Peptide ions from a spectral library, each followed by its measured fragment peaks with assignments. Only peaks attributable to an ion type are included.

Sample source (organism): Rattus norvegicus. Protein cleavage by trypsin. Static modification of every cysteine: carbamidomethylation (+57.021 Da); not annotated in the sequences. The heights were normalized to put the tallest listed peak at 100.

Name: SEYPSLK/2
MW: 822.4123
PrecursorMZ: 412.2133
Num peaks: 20
60.05 43 a1
70.07 22 Imm-P
84.04 6 Imm-E-H2O
84.08 14 Imm-K-NH3
86.10 25 Imm-L/I
129.10 20 y1-H2O
130.09 12 y1-NH3
136.08 88 Imm-Y
147.11 30 y1
167.08 10 int PS-H2O
185.09 20 int PS
189.09 100 a2
217.08 53 b2
260.20 25 y2
280.17 15 int PSL-H2O
298.18 16 int PSL
347.23 26 y3
348.16 7 int YPS
444.28 79 y4
607.34 59 y5
Conf.: 0.99